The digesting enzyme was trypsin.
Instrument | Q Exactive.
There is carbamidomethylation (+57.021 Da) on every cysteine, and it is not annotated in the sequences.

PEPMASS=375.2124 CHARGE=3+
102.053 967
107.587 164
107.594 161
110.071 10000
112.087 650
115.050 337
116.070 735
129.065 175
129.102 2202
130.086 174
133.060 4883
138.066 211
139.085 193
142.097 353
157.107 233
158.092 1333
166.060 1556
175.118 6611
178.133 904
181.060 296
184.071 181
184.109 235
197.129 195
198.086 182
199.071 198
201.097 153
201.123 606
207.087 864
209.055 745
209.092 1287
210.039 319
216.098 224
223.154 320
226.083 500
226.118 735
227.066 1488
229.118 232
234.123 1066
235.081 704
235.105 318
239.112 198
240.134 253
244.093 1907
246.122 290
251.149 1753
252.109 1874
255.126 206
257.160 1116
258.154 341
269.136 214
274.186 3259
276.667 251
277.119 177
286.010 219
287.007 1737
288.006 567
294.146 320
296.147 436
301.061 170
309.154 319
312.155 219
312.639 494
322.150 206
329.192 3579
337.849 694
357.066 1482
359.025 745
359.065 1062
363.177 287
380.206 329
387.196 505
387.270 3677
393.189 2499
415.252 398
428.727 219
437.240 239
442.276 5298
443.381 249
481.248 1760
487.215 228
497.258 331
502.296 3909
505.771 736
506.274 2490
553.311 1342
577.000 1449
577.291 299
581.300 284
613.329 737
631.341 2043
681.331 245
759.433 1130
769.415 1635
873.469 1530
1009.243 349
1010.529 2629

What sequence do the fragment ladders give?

Given a precursor m/z of 375.2124 and a charge of 3+, the neutral mass equals 1122.615 Da.

Stepping through the y ions from the C-terminus, beginning from water plus a proton (19.018):
y1 175.118: +156.100 = R
y2 274.186: +99.068 = V
y3 387.270: +113.084 = L/I
y4 502.296: +115.026 = D
y5 631.341: +129.045 = E
y6 759.433: +128.092 = K
y7 873.469: +114.036 = N
y8 1010.529: +137.060 = H
Whole peptide (MH+) minus the last y ion: 113.09 = L/I

The matched sequence, LHNKEDLVR, has a theoretical mass of 1122.615 Da. The masses do not tell L from I, so that choice is not read from the ladders.

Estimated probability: 99%
Explained peaks: E immonium 102.05 | H immonium 110.07 | R-NH3 immonium 112.09 | y1-H2O 157.11 | y1-NH3 158.09 | y1 175.12 | int. DL-CO 201.12 | a2 223.15 | int. DL 229.12 | b2 251.15 | int. HN 252.11 | y2-NH3 257.16 | y2 274.19 | int. HNK 380.21 | y3 387.27 | y7-NH3(2+) 428.73 | y7(2+) 437.24 | int. NKED 487.22 | y8-NH3(2+) 497.26 | y4 502.30 | y8(2+) 505.77 | y5-H2O 613.33 | y5 631.34 | y6 759.43 | y7 873.47 | y8 1010.53